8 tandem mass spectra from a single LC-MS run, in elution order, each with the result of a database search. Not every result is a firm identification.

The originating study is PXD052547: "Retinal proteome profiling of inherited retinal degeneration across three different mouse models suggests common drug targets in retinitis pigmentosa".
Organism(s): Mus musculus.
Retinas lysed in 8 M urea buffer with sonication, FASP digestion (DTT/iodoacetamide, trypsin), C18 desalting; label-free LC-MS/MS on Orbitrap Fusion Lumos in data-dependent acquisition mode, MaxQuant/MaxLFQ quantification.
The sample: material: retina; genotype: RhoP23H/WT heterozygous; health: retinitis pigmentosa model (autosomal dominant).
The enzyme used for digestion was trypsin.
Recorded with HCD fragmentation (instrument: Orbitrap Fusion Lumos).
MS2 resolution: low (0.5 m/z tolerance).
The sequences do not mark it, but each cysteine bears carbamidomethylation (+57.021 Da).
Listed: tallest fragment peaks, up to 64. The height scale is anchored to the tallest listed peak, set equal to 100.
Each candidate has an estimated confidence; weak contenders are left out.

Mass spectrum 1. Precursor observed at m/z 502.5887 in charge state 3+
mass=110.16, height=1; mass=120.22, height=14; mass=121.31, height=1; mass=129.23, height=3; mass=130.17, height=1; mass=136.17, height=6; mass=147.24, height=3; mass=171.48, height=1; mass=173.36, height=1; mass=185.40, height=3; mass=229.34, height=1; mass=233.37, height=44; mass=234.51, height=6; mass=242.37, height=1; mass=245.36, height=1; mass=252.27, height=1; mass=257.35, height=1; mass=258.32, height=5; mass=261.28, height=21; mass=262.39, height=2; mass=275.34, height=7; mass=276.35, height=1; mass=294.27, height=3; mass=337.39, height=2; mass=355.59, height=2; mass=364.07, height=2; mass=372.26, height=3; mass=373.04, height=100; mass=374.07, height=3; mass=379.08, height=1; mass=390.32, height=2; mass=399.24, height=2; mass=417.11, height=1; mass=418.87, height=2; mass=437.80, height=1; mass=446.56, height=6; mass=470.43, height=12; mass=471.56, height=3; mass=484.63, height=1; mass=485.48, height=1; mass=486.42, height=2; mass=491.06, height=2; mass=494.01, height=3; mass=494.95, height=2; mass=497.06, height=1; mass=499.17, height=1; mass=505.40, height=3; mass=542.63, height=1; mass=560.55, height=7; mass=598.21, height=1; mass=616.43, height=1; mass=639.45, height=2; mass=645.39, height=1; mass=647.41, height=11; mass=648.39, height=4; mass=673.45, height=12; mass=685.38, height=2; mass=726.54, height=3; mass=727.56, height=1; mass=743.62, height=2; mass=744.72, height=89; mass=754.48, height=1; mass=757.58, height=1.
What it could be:
* YQQVQDALGEVQK	85%
Peak identities: 147.24 [y1], 275.34 [y2], 560.55 [y5], 673.45 [y6], 744.72 [y7], 373.04 [y7++], 647.41 [b5], 258.32 [y2-NH3], 726.54 [y7-H2O], 648.39 [b5 iso1], 727.56 [y7-H2O iso1]

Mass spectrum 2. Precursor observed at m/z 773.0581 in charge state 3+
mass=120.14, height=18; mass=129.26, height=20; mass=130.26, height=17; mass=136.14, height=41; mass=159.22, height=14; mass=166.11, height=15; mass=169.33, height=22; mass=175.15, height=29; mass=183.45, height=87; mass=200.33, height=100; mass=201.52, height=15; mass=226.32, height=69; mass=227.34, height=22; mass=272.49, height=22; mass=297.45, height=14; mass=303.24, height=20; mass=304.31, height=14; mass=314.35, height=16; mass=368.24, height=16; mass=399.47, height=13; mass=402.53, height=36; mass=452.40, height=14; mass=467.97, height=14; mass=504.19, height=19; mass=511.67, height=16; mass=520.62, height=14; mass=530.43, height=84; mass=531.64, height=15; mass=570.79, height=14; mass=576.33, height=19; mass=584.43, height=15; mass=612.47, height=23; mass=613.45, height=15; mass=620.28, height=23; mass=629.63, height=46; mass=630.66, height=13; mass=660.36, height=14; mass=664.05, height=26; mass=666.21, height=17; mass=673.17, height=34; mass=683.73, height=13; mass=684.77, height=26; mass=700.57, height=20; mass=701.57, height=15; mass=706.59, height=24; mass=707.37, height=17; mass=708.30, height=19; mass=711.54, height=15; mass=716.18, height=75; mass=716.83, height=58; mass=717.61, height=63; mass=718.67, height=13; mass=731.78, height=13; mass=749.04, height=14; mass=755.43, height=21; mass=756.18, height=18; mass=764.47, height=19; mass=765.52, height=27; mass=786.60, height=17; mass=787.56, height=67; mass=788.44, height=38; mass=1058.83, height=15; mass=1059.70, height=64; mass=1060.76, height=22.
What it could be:
* AQPAPKPEPSFSEYASVQVQR via the M+1 peak	85%
Peak identities: 175.15 [y1], 303.24 [y2], 402.53 [y3], 530.43 [y4], 629.63 [y5], 716.83 [y6], 787.56 [y7], 200.33 [b2], 368.24 [b4], 765.52 [b14++], 297.45 [b3 or b6++], 120.14 [immonium F], 136.14 [immonium Y], 630.66 [y5 iso1], 788.44 [y7 iso1]

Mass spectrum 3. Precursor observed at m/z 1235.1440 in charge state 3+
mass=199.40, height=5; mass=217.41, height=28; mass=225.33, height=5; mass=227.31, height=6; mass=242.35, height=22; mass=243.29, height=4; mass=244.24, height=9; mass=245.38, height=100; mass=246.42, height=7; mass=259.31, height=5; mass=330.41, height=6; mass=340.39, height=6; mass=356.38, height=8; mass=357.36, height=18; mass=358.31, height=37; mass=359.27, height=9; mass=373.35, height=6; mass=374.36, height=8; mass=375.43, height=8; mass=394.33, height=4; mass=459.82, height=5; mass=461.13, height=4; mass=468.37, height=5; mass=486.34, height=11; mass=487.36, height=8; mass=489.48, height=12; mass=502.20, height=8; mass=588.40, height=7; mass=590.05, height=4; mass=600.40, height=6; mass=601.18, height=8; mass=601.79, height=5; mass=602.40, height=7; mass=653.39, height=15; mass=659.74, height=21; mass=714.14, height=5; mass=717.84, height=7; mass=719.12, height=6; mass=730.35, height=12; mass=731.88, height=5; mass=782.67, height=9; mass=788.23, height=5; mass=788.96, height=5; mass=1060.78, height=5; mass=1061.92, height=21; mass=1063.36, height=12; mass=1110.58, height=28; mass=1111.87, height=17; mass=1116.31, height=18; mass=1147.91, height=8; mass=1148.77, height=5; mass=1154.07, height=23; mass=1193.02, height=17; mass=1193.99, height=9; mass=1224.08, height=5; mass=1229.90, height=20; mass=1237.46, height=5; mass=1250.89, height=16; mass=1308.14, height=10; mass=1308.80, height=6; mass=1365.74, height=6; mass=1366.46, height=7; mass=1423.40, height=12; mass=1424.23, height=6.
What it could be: not identified

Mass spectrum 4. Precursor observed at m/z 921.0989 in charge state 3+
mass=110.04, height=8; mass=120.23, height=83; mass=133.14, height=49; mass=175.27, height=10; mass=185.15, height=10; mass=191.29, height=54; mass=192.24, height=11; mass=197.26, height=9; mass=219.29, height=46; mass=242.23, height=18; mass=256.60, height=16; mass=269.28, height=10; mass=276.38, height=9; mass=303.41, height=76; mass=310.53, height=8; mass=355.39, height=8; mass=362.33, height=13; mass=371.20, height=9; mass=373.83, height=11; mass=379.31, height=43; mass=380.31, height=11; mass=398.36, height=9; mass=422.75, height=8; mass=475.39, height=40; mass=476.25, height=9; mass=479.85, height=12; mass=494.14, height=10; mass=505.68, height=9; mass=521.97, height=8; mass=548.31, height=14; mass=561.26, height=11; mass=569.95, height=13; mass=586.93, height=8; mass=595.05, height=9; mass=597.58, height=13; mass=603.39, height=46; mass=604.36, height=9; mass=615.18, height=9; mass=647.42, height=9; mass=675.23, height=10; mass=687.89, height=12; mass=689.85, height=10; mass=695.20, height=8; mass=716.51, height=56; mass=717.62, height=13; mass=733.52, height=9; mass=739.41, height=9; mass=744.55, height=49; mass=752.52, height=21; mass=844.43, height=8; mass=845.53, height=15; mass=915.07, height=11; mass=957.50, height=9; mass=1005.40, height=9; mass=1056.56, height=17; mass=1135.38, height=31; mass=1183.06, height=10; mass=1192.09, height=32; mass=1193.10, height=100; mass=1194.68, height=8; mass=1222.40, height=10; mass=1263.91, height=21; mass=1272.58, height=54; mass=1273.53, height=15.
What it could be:
* FACN[Deamidated]GTVIEHPEYGEVIQLQGDQR	50%
Peak identities: 175.27 [y1], 303.41 [y2], 475.39 [y4], 603.39 [y5], 716.51 [y6], 1192.09 [y21++], 1272.58 [y22++], 219.29 [b2], 379.31 [b3], 733.52 [b7-H2O], 191.29 [a2], 844.43 [y7 or b15-H2O++], 120.23 [immonium F], 380.31 [b3 iso1], 476.25 [y4 iso1], 604.36 [y5 iso1], 717.62 [y6 iso1]

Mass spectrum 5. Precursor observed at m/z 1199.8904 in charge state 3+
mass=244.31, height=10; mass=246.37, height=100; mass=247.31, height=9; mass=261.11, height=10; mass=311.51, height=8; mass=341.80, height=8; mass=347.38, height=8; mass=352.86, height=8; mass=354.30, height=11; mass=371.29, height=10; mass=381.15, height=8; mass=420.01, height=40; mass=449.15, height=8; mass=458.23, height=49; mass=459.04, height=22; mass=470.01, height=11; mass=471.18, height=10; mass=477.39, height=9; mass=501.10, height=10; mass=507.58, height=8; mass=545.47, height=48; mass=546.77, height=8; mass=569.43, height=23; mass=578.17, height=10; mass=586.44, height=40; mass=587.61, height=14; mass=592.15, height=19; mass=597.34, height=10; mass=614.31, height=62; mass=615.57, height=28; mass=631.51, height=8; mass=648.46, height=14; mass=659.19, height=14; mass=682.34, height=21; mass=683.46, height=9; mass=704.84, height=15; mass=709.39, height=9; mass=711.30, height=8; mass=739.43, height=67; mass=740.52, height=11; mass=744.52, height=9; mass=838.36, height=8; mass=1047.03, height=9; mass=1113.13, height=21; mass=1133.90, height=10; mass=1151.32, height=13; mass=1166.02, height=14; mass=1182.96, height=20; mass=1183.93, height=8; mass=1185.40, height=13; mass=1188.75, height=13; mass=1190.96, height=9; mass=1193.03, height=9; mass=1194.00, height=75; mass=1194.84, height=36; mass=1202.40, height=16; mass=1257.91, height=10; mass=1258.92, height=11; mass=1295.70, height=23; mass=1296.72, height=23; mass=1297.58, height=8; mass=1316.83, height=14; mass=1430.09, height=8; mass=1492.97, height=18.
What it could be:
* FLSEHPGGEEVLLEQAGADATESFEDVGHSPDAR via the M+1 peak	90%
Peak identities: 246.37 [y2], 458.23 [y4], 545.47 [y5], 682.34 [y6], 341.80 [y6++], 739.43 [y7], 838.36 [y8], 420.01 [y8++], 1316.83 [y12], 1257.91 [y24++], 1113.13 [y32+++], 261.11 [b2], 477.39 [b4], 614.31 [b5], 711.30 [b6], 592.15 [b11++], 1295.70 [b12], 648.46 [b12++], 704.84 [b13++], 1430.09 [b27++], 586.44 [a5], 1194.00 [prec-H2O+++], 683.46 [y6 iso1], 740.52 [y7 iso1], 1296.72 [b12 iso1]

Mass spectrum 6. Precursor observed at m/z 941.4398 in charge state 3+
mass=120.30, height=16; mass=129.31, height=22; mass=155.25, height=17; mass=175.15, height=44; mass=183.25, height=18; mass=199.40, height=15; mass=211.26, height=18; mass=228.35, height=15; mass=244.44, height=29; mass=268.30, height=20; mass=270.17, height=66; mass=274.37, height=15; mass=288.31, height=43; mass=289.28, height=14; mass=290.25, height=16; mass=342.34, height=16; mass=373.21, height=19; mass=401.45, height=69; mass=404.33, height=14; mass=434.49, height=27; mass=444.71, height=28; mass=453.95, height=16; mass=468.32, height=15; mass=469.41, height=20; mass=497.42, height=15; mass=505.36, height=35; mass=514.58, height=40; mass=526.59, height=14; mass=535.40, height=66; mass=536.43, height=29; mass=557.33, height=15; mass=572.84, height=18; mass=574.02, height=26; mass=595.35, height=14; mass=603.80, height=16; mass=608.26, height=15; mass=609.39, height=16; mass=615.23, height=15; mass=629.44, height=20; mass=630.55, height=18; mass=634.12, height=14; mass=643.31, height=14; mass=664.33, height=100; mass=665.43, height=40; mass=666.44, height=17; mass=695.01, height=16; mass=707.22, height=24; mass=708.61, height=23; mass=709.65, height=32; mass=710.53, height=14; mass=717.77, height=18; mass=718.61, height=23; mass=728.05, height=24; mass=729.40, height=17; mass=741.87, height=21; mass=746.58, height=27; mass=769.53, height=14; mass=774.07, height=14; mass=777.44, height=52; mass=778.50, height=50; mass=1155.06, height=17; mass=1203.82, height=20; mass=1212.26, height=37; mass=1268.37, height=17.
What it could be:
* SSILLDVKPWDDETDMAQ[Deamidated]LETCVR	70%
* SSILLDVKPWDDETDMAQLETCVR via the M+1 peak	10%
Deamidation and a 13C precursor both add about 1 Da.
Peak identities (best match): 274.37 [y2], 434.49 [y3], 535.40 [y4], 268.30 [y4++], 664.33 [y5], 777.44 [y6], 453.95 [y7++], 1155.06 [y19++], 1268.37 [y21++], 288.31 [b3], 401.45 [b4], 514.58 [b5], 629.44 [b6], 270.17 [b3-H2O], 175.15 [y1 or b2], 536.43 [y4 iso1], 665.43 [y5 iso1]

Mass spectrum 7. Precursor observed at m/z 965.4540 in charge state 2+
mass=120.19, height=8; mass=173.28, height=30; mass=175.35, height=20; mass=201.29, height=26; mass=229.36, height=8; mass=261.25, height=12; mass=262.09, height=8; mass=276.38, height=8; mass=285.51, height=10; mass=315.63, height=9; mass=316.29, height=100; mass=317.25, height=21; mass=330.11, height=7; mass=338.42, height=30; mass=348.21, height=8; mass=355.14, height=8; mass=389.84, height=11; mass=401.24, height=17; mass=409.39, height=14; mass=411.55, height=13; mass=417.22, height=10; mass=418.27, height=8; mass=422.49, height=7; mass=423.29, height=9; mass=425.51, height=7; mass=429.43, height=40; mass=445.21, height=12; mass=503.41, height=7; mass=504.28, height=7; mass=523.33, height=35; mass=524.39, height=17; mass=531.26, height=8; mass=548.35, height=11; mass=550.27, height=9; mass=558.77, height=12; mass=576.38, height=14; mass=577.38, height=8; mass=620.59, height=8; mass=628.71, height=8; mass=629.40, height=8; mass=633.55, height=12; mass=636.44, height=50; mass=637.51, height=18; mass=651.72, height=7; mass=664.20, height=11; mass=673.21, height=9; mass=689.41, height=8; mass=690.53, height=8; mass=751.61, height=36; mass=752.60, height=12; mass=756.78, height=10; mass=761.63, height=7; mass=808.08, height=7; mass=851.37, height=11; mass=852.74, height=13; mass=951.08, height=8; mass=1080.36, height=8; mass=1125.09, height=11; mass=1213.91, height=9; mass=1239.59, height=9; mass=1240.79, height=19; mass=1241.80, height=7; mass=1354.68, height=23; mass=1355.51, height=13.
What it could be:
* SLDLFNCEVTN[Deamidated]LNAYR	70%
* SLDLFNCEVTNLN[Deamidated]AYR	25%
The site of the modification is ambiguous.
Peak identities (best match): 175.35 [y1], 338.42 [y2], 409.39 [y3], 523.33 [y4], 636.44 [y5], 751.61 [y6], 852.74 [y7], 1240.79 [y10], 1354.68 [y11], 808.08 [y13++], 201.29 [b2], 316.29 [b3], 429.43 [b4], 576.38 [b5], 411.55 [b4-H2O], 173.28 [a2], 548.35 [a5], 120.19 [immonium F], 637.51 [y5 iso1], 752.60 [y6 iso1], 1241.80 [y10 iso1], 1355.51 [y11 iso1]

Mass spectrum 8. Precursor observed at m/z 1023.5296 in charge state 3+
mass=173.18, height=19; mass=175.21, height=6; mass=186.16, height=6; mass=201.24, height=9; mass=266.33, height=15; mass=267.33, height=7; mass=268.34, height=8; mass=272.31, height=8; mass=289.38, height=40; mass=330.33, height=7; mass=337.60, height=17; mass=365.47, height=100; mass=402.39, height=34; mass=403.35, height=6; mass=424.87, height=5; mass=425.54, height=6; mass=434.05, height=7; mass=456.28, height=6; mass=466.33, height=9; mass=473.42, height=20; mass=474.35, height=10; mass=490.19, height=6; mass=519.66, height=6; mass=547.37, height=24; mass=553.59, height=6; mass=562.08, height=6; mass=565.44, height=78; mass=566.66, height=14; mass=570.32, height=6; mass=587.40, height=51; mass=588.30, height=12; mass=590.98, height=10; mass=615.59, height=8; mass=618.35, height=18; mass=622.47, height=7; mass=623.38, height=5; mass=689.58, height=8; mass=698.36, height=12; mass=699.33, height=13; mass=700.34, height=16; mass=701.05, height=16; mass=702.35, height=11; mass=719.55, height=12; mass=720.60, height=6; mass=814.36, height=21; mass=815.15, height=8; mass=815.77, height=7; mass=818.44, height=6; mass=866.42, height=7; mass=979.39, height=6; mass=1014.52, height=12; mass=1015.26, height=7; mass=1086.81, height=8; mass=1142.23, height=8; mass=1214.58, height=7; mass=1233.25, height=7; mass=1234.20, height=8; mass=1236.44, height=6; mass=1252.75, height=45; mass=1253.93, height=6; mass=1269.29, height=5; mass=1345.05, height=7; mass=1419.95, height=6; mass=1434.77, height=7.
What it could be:
* TVPPAVPGVTFLSGGQSEEEASLNLNAINR via the M+1 peak	70%
* TVPPAVPGVTFLSGGQ[Deamidated]SEEEASLNLNAINR	15%
Peak identities (best match): 175.21 [y1], 289.38 [y2], 402.39 [y3], 473.42 [y4], 587.40 [y5], 700.34 [y6], 814.36 [y7], 1014.52 [y9], 1214.58 [y11], 201.24 [b2], 466.33 [b5], 565.44 [b6], 719.55 [b8], 818.44 [b9], 272.31 [y2-NH3], 456.28 [y4-NH3], 570.32 [y5-NH3], 547.37 [b6-H2O], 173.18 [a2], 403.35 [y3 iso1], 588.30 [y5 iso1], 720.60 [b8 iso1]